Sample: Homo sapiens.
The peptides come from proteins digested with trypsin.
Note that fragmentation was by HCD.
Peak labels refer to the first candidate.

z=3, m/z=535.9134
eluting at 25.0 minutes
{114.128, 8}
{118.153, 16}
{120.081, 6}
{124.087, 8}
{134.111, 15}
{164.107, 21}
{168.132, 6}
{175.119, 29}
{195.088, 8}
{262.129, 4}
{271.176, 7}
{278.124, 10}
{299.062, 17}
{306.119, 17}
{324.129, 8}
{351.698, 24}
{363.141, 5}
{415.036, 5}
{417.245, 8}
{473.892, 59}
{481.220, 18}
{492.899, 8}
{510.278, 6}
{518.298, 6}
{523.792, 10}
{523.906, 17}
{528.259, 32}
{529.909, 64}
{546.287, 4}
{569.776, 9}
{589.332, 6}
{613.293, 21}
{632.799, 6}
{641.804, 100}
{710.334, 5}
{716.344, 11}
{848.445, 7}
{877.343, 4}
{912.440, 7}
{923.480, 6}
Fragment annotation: 175.119 y1+, 417.245 y3+, 546.287 y4+, 351.698 y5++, 569.776 y9++, 613.293 y10++, 641.804 y11++, 710.334 y12++, 473.892 y12+++, 492.899 y13+++, 324.129 b3+, 632.799 y11-H2O++, 306.119 b3-H2O+, 363.141 b4-H2O+, 529.909 prec-H2O+++, 195.088 int(GH), 120.081 imm. F
Shortlist:
1. EGHGSSSFDRELER - 99%
Formula: C65H100N22O26 | Theoretical neutral mass: 1604.7179 Da | Precursor mass error: +0.3 ppm | Bond coverage: 9 of 13 | From protein: Pre-mRNA-splicing factor 38B (PRPF38B, Q5VTL8) | Organism: Homo sapiens